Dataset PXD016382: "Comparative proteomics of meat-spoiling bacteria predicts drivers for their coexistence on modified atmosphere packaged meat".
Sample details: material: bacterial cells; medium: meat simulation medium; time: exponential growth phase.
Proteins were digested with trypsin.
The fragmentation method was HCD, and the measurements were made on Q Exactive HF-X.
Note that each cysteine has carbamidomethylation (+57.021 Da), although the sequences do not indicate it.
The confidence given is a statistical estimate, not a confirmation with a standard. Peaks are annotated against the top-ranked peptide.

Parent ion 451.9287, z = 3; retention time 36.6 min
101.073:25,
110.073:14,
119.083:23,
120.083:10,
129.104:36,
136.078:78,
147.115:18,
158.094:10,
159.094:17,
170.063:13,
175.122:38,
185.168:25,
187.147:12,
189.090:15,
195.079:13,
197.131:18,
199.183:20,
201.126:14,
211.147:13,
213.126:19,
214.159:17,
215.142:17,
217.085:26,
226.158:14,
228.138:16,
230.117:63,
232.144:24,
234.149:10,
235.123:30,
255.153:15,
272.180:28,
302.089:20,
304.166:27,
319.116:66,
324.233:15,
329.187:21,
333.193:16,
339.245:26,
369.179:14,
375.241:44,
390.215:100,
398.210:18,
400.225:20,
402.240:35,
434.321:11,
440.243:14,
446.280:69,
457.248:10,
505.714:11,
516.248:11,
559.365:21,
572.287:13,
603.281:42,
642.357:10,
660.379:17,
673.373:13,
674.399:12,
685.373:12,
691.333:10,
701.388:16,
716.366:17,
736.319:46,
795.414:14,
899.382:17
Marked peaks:
y(1): 175.122
y(3): 375.241
y(4): 446.280
y(5): 559.365
y(6): 674.399
b(7): 795.414
b(7)^2: 398.210
y(1)-17: 158.094
y(6)-17^2: 329.187
b(2)-17: 213.126
b(4)-17^2: 232.144
imm(H): 110.073
Best match: TKHLEADLASIR
Estimated probability: 0.90
Other possibilities: none
Chemical formula: C58H100N18O19
Theoretical neutral mass: 1352.7412 Da
Precursor mass error: +17.0 ppm
Share of listed intensity explained: 20%
Bonds covered: 5 of 11
Species: Brochothrix thermosphacta